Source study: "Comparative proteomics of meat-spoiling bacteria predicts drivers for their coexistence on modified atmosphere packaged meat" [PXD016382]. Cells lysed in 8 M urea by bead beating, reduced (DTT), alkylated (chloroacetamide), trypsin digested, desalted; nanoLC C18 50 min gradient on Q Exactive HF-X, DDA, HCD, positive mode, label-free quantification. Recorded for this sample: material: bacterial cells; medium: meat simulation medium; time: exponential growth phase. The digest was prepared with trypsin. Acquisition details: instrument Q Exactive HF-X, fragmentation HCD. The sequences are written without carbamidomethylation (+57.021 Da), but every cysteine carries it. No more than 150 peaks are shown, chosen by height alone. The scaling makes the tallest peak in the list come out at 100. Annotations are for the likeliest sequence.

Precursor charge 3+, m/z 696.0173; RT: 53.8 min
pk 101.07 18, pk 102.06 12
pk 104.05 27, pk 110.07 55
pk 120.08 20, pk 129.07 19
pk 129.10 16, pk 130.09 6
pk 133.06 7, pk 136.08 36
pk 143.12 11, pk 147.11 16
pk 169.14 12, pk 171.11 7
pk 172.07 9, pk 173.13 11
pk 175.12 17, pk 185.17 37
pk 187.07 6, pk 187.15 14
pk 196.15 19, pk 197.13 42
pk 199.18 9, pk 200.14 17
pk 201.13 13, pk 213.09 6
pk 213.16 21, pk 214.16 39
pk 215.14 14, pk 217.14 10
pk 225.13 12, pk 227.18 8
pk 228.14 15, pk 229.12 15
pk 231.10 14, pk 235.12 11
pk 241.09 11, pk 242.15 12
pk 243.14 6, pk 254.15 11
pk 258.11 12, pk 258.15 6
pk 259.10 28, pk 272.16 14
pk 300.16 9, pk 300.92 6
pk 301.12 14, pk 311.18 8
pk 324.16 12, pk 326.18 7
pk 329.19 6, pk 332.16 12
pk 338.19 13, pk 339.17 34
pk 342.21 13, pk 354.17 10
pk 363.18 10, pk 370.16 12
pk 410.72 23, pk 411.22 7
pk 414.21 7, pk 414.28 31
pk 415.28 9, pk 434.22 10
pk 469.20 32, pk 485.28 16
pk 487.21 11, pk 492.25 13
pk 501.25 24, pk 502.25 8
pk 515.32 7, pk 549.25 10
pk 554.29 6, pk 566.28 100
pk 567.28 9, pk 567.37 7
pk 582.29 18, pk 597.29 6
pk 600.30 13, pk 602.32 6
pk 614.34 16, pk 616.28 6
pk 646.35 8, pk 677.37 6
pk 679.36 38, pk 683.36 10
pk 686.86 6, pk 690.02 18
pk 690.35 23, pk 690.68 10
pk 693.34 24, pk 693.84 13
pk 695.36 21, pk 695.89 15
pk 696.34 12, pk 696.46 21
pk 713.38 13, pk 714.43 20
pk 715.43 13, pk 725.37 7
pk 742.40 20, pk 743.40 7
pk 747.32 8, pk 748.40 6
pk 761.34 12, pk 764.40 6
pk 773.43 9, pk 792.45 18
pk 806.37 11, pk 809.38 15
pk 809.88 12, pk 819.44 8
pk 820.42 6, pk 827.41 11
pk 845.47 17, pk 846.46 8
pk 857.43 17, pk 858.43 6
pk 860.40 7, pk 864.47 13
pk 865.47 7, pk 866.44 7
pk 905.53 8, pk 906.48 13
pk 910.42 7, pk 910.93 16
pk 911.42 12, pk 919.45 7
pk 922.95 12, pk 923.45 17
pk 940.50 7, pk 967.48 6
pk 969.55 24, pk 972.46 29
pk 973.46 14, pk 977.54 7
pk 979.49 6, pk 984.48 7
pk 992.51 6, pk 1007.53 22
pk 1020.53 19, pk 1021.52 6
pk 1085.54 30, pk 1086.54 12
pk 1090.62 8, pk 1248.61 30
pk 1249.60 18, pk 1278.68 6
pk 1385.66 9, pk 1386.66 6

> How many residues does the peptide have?
Number of residues: 16.

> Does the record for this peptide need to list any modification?
None.

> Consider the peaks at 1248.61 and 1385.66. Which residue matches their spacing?
With a residue mass of 137.06, histidine (H) matches the gap of 137.05.

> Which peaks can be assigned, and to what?
110.07 Imm-H, 214.16 a2, 136.08 Imm-Y, 339.17 b3-17, 1085.54 y8, 1248.61 y9, 972.46 y7, 104.05 Imm-M, 693.34 y10^2+, 501.25 y3, 690.35 prec-18^3+ isotope, 410.72 b7-18^2+, 742.40 y5, 690.02 prec-18^3+, 1249.60 y9 isotope, 101.07 a1, 857.43 y6, 175.12 y1, 923.45 y14^2+ isotope, 614.34 y4, 809.38 y12^2+, 973.46 y7 isotope, 693.84 y10^2+ isotope, 492.25 b8-18^2+, 338.19 y2, 242.15 b2, 922.95 y14^2+, 1086.54 y8 isotope, 809.88 y12^2+ isotope, 370.16 internal TMH, 225.13 b2-17, 683.36 b6-18, 690.68 prec-18^3+ 2nd isotope, 1385.66 y10, 311.18 internal NIT-18, 411.22 b7-18^2+ isotope, 743.40 y5 isotope, 725.37 y5-17, 984.48 b8-17, 820.42 b7-18, 1386.66 y10 isotope, 979.49 y15^2+, 858.43 y6 isotope, 329.19 internal NIT

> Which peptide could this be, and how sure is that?
1. QINITMHYLDDQLYYR, probability 0.99

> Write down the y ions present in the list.
y1, y2, y3, y4, y5, y6, y7, y8, y9, y10, y12, y14 and y15.

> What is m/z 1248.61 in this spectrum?
The peak at m/z 1248.61 is y9: the last 9 residues (YLDDQLYYR), charge 1+.

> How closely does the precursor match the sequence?
Calculated m/z 696.0069 implies an error of +14.9 ppm.

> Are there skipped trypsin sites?
Missed cleavages: none.